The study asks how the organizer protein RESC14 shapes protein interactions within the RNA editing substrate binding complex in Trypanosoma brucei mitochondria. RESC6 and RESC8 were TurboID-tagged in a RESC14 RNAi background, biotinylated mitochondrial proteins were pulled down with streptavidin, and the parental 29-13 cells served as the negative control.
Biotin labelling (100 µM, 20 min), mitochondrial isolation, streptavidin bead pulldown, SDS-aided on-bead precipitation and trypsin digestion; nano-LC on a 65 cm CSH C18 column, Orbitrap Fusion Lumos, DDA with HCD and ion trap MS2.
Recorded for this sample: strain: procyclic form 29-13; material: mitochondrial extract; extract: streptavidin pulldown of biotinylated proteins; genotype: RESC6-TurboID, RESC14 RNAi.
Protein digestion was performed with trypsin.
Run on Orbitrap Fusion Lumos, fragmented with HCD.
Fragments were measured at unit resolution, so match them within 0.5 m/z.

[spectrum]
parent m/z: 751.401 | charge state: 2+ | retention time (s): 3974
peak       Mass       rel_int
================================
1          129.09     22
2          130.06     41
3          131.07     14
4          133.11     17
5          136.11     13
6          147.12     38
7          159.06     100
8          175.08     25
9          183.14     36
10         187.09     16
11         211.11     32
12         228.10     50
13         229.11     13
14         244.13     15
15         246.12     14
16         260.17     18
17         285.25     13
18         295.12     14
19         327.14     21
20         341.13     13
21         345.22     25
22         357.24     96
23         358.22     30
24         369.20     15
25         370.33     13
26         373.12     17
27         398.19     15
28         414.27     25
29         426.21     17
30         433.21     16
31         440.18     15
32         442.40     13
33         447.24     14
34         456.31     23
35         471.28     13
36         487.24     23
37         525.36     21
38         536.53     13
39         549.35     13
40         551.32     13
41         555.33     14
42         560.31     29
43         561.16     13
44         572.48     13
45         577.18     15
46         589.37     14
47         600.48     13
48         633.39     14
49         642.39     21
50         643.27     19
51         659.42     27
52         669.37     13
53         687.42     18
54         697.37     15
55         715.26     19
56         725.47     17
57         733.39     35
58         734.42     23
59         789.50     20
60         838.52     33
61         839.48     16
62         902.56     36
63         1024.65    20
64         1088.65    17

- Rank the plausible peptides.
  1. LNWWLM(+15.99)GEVPIK, high, 99%

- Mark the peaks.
  129.09 = y1-H2O, 130.06 = y1-NH3, 147.12 = y1, 159.06 = W immonium, 211.11 = b2-NH3, 228.10 = b2, 260.17 = y2, 357.24 = y3, 358.22 = y3 isotope, 414.27 = b3, 456.31 = y4, 642.39 = y6, 789.50 = y7, 902.56 = y8, 1088.65 = y9

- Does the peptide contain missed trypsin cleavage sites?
  None were missed.

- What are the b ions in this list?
  b2 and b3.

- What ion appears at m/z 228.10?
  That peak, m/z 228.10, is b2: the first 2 residues (LN), charge 1+.